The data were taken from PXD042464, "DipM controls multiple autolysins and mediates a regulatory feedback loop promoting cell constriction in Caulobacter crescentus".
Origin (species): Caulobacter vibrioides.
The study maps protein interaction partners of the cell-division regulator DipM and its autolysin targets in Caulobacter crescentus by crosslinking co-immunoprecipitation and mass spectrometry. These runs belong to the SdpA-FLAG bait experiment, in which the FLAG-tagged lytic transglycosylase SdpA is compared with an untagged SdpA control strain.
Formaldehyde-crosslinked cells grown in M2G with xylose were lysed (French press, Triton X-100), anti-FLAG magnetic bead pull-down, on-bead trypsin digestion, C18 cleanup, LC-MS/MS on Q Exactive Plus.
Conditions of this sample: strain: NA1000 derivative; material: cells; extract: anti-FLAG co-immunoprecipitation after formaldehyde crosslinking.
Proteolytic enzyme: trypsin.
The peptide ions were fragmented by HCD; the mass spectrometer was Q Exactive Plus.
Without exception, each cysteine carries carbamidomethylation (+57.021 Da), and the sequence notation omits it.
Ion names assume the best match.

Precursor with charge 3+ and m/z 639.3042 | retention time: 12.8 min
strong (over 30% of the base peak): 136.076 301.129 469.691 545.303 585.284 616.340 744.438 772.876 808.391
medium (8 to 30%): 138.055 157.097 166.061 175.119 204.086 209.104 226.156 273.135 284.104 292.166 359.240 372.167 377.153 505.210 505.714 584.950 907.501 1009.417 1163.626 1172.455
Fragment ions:
* 136.076 = Y immonium
* 175.119 = y1+
* 209.104 = int HA
* 273.135 = a2+
* 292.166 = int YK
* 301.129 = b2+
* 359.240 = y3+
* 372.167 = b3+
* 377.153 = b6++
* 469.691 = b8++
* 505.210 = b9++
* 505.714 = b9++ iso1
* 545.303 = y5+
* 584.950 = y16+++
* 585.284 = y16+++ iso1
* 616.340 = y6+
* 744.438 = y7+
* 772.876 = y14++
* 808.391 = y15++
* 907.501 = y8+
* 1009.417 = b9+
* 1163.626 = y11+
Match: YHAHDEANAYKAGEAIR, 99%
Chemical formula: C83H122N26O27
Theoretical neutral mass: 1914.8973 Da
Mass error: -3.4 ppm
Matched intensity: 90%
Bonds covered: 11 of 16
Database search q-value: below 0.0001
Protein: Small ribosomal subunit protein uS17 (rpsQ, B8H4E3)
Location: 42-58
Protein's organism: Caulobacter vibrioides